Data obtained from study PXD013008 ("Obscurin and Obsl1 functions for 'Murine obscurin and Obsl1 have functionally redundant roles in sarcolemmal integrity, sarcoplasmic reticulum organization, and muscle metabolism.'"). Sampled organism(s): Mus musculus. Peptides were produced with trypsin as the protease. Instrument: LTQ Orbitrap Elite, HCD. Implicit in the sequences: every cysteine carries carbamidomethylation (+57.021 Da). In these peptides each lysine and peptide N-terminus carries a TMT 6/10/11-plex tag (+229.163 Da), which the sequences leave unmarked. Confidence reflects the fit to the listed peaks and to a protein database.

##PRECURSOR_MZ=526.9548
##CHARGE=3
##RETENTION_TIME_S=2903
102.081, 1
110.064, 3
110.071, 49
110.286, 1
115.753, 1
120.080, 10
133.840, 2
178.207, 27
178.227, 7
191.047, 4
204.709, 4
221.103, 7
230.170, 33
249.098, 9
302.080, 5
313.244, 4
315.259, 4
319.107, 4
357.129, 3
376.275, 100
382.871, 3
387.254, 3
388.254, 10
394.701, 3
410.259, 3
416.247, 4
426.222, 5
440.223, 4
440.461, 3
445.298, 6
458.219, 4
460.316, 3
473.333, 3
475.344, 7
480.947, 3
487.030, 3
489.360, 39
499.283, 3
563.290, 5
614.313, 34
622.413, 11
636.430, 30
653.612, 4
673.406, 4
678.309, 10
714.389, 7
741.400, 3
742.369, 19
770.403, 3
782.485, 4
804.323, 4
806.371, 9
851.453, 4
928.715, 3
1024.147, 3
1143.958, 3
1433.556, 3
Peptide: WM[Oxidation]DQHFLK
Assignment confidence: secure
Modifications: oxidation on M2
Formula: C68[13C]8H113N15[15N]2O17S
Theoretical neutral mass: 1577.8430 Da
Backbone bonds with an ion: 7 of 7
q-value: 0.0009
Neutral mass: 1577.843 Da
Specificity: one end was not made by the enzyme
Fragment assignments: 376.275 = y1, 110.071 = H immonium, 489.360 = y2, 614.313 = b3-CH4SO, 230.170 = whole tag, 636.430 = y3, 742.369 = b4-CH4SO, 120.080 = F immonium, 678.309 = b3, 388.254 = a1, 806.371 = b4, 563.290 = b2, 416.247 = b1, 499.283 = b2-CH4SO, 387.254 = y4(2+)